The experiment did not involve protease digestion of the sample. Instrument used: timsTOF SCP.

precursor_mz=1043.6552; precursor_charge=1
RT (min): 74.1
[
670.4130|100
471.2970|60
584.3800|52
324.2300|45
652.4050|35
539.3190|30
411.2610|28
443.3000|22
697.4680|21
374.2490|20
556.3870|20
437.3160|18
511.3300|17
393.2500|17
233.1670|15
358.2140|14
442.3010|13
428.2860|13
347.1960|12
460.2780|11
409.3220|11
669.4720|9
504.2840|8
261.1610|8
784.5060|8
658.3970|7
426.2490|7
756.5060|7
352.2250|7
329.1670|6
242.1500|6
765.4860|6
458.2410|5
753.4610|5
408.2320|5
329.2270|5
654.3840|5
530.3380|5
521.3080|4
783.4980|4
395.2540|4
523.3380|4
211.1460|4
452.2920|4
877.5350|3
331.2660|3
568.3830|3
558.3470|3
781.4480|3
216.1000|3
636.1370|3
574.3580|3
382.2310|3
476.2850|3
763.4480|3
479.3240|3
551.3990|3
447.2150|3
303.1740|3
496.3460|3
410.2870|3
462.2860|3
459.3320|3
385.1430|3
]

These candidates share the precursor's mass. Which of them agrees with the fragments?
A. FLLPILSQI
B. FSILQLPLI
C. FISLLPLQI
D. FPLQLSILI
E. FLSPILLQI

Answer: A

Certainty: very high
Fragment ions:
m/z 211.15: internal LP
m/z 216.10: internal SQ
m/z 233.17: a(2)
m/z 242.15: y(2)-H2O
m/z 261.16: b(2)
m/z 324.23: internal LLP
m/z 347.20: y(3)
m/z 374.25: b(3)
m/z 411.26: internal PILS
m/z 437.32: internal LLPI
m/z 443.30: a(4)
m/z 460.28: y(4)
m/z 471.30: b(4)
m/z 539.32: internal PILSQ
m/z 556.39: a(5)
m/z 584.38: b(5)
m/z 652.41: y(6)-H2O
m/z 669.47: a(6)
m/z 670.41: y(6)
m/z 697.47: b(6)
m/z 756.51: a(7)
m/z 765.49: y(7)-H2O
m/z 783.50: y(7)
m/z 784.51: b(7)